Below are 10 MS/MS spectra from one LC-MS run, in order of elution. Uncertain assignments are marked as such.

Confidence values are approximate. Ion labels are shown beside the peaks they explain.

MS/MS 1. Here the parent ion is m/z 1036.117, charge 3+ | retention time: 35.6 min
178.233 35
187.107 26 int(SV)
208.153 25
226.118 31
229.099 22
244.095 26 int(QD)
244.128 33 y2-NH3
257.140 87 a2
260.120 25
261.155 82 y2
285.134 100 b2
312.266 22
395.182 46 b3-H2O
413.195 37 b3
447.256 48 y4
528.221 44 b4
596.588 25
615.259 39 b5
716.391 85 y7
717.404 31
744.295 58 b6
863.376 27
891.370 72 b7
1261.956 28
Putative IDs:
  HFQDSEFSSSQGEDENVAKTS[Phospho]PTASVNK	tentative, 60%
  HFQDSEFSSSQGEDENVAKT[Phospho]SPTASVNK	speculative, 10%
  HFQDSEFS[Phospho]SSQGEDENVAKTSPTASVNK	speculative, 5%
  HFQDSEFSS[Phospho]SQGEDENVAKTSPTASVNK	speculative, 5%
  something else	speculative, 20%
Localization is not certain.

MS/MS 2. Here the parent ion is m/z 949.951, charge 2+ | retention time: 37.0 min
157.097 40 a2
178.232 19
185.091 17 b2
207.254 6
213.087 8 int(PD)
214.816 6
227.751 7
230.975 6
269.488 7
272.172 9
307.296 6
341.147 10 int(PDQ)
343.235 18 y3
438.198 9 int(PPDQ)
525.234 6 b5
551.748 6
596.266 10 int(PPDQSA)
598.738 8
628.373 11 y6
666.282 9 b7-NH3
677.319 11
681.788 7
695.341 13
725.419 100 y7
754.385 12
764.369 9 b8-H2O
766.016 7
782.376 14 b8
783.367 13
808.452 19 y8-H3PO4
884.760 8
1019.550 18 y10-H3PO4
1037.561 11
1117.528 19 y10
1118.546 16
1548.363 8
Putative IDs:
  SPPDQSAVPNT[Phospho]PPSTPVK	good, 90%

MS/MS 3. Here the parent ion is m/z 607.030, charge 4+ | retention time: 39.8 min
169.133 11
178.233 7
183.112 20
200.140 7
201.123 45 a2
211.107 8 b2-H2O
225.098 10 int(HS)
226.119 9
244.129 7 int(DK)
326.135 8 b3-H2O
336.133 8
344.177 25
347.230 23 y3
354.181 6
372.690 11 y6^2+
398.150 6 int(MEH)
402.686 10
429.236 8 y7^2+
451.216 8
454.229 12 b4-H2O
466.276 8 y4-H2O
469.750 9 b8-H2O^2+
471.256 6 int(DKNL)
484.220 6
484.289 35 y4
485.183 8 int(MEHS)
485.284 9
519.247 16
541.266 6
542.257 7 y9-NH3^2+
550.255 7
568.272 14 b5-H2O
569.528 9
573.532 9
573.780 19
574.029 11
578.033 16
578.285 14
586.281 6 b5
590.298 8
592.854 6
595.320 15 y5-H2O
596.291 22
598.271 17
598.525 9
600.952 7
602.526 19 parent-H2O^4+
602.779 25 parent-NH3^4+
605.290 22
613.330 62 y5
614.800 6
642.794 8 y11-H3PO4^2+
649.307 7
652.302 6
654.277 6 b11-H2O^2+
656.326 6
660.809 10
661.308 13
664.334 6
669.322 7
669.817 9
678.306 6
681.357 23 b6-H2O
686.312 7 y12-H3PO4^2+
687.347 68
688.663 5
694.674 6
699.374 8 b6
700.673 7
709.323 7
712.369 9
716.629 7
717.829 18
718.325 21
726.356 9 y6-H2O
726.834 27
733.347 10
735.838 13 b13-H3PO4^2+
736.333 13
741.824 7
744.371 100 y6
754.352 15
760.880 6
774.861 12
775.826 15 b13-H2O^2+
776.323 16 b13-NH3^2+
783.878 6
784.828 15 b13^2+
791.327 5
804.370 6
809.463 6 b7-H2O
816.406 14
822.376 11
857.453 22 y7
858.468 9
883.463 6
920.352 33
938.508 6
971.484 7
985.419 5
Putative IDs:
  EVDKNLKESS[Phospho]DENLMEHSLK	fair, 70%
  EVDKNLKES[Phospho]SDENLMEHSLK	speculative, 25%
Localization is not certain.

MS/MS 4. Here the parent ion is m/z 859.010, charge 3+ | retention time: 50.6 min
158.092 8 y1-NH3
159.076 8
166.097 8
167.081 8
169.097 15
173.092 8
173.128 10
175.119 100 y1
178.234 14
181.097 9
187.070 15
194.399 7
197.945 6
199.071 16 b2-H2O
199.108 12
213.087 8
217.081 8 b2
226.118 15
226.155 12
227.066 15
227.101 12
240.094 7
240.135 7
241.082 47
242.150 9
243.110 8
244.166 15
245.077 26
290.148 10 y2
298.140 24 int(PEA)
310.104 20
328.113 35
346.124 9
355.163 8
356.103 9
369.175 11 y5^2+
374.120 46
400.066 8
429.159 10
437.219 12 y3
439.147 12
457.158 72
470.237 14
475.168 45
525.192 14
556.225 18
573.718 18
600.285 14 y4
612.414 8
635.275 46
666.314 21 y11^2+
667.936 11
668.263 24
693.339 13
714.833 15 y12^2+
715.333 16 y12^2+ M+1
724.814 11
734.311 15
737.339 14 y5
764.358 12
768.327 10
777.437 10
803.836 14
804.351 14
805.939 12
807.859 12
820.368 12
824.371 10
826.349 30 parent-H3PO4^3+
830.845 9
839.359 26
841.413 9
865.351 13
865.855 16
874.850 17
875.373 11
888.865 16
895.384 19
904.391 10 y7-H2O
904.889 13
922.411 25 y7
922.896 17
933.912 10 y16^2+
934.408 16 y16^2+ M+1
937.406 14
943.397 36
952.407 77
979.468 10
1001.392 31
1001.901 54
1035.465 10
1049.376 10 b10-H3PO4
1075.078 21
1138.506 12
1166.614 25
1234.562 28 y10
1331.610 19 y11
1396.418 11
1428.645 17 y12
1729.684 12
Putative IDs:
  SEDT[Phospho]VPEAAS[Phospho]PPPSQGQHYFDR	tentative, 60%
  S[Phospho]EDTVPEAAS[Phospho]PPPSQGQHYFDR	speculative, 30%
  S[Phospho]EDT[Phospho]VPEAASPPPSQGQHYFDR	speculative, 10%
Localization is not certain.

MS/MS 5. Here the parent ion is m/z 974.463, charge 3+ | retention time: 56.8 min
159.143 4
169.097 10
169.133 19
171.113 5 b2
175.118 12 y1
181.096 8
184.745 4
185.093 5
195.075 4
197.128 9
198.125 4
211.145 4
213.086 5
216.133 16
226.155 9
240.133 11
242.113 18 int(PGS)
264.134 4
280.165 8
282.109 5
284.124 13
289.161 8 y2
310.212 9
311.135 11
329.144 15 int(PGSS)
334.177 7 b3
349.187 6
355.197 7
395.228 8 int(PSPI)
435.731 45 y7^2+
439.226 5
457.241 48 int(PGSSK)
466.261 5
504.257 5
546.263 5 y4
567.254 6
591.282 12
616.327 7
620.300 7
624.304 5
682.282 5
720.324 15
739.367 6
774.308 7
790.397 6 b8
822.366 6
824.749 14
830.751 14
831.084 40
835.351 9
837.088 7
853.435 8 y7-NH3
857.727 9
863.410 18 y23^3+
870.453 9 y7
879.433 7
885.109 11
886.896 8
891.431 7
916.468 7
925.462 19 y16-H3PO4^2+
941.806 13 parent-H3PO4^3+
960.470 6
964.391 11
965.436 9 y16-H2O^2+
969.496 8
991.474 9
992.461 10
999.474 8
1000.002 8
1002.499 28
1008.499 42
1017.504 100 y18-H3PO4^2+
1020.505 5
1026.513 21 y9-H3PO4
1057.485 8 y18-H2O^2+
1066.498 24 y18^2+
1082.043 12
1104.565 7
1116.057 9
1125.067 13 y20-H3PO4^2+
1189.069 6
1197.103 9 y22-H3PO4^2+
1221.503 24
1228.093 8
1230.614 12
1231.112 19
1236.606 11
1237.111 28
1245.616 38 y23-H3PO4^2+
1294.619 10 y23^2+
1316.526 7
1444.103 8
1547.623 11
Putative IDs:
  GLYPGSSKPSPIYISSYSS[Phospho]PAREQNR	fair, 80%
  GLYPGSSKPSPIYISSYS[Phospho]SPAREQNR	speculative, 5%
  something else	speculative, 15%
Localization is not certain.

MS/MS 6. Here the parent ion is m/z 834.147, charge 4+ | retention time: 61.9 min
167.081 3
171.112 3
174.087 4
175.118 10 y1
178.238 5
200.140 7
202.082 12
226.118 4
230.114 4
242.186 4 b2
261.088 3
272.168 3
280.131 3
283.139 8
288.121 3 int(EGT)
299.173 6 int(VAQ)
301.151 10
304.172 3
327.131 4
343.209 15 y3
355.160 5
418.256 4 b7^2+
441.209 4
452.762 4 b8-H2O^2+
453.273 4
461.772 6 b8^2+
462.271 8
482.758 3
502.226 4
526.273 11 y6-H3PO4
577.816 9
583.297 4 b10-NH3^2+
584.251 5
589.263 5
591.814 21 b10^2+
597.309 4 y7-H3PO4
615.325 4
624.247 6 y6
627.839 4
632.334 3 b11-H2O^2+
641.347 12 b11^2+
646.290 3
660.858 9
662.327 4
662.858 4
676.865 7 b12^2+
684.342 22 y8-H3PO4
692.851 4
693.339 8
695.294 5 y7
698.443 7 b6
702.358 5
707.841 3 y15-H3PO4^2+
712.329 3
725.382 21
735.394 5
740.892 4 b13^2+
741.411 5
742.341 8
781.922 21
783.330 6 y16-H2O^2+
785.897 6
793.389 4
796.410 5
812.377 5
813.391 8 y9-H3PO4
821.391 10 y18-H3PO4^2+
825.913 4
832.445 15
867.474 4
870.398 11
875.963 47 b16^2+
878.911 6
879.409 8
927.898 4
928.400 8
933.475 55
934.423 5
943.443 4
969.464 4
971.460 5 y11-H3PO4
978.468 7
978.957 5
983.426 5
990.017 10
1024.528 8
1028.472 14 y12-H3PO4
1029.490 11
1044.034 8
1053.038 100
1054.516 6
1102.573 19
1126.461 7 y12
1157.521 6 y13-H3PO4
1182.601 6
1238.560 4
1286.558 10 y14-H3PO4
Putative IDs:
  KLETLLHSMEVAQNGVAKEEGTGESAGGS[Phospho]PAR	firm, 99%

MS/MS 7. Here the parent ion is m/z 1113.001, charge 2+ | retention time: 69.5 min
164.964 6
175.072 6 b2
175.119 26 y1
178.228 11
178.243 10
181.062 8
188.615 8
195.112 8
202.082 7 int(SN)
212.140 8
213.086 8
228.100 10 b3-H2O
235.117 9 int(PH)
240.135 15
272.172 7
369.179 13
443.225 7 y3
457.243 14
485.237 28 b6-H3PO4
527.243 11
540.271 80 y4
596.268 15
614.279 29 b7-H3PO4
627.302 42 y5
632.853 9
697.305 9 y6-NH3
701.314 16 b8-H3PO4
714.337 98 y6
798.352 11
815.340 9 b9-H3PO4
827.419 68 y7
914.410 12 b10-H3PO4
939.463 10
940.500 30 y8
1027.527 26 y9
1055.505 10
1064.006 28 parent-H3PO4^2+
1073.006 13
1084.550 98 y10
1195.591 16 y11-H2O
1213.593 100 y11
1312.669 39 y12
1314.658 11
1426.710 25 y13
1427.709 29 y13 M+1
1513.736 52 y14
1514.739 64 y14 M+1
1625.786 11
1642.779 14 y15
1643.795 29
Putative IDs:
  SSAGS[Phospho]LESNVEGSIISSPHMR	fair, 65%
  SS[Phospho]AGSLESNVEGSIISSPHMR	speculative, 20%
  S[Phospho]SAGSLESNVEGSIISSPHMR	speculative, 10%
Localization is not certain.

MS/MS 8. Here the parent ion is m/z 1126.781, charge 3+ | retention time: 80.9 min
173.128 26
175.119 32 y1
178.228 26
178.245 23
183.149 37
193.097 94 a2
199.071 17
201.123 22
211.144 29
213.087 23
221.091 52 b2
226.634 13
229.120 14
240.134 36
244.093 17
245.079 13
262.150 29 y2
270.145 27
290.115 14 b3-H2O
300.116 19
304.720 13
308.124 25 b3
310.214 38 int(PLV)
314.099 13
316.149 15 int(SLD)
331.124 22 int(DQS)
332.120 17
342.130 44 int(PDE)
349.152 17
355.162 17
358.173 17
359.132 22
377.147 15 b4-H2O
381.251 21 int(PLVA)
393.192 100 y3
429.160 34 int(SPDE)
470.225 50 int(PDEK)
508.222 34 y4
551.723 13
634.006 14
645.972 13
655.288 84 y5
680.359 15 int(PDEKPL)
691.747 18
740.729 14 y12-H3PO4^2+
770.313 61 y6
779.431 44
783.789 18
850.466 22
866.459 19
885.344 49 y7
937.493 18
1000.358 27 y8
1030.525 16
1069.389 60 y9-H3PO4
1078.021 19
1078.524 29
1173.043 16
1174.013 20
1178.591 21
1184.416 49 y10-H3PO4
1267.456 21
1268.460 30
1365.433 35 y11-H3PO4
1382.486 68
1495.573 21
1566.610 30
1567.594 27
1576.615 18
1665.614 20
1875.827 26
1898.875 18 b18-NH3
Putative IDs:
  GYSSLDQSPDEKPLVALDT[Phospho]DS[Phospho]DDDFDMSR	fair, 70%
  GYSSLDQS[Phospho]PDEKPLVALDTDS[Phospho]DDDFDMSR	speculative, 25%
Localization is not certain.

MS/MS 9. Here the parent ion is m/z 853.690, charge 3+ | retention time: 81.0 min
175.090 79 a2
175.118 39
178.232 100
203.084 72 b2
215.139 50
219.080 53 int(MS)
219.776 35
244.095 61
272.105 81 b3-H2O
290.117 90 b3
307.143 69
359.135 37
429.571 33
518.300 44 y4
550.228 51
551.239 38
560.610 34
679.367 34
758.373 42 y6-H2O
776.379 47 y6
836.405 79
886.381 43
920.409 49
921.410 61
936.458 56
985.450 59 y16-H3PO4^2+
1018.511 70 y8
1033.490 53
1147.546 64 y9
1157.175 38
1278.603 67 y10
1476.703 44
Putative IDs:
  AMSMAS[Phospho]ILT[Phospho]NTMEELEESRQK	fair, 75%
  AMSMAS[Phospho]ILTNT[Phospho]MEELEESRQK	speculative, 5%
  something else	speculative, 20%
Localization is not certain.

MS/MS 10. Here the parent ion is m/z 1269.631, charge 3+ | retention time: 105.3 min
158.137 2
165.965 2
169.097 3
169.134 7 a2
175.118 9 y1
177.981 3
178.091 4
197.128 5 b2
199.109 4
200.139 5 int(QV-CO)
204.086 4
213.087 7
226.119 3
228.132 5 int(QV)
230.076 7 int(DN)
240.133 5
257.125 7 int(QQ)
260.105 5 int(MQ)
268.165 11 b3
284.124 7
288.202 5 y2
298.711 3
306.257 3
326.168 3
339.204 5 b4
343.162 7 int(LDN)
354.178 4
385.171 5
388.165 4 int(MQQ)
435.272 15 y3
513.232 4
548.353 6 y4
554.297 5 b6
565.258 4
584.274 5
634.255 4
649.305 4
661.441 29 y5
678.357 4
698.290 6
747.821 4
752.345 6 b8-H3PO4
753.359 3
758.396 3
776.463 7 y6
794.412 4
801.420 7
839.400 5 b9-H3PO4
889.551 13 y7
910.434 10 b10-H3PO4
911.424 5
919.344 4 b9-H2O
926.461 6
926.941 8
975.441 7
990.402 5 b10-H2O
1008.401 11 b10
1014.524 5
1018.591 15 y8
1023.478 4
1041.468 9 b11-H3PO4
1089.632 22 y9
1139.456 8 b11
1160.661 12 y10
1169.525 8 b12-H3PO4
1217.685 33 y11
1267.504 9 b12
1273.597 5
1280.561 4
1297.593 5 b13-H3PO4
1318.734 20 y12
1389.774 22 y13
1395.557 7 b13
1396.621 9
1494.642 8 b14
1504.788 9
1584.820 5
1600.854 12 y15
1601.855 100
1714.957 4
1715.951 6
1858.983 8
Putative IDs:
  PVAATNS[Phospho]ESAMQQVLDNLGSLPNATGAAELDLIFLR	fair, 80%
  PVAATNSES[Phospho]AMQQVLDNLGSLPNATGAAELDLIFLR	speculative, 10%
  PVAAT[Phospho]NSESAMQQVLDNLGSLPNATGAAELDLIFLR	speculative, 5%
Localization is not certain.

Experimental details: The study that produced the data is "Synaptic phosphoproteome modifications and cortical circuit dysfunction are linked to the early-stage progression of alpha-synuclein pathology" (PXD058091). The sample comes from Mus musculus. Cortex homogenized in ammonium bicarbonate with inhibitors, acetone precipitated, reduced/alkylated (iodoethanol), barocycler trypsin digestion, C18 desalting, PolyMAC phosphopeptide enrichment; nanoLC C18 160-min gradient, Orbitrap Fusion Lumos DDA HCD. The sample: strain: C57; material: sensorimotor cortex homogenate; treatment: alpha-synuclein preformed fibrils; time: 3 months post-injection; extract: phosphopeptide enrichment (PolyMAC). Proteolysis: trypsin. Peptides were fragmented with HCD and the spectra were recorded on Orbitrap Fusion Lumos.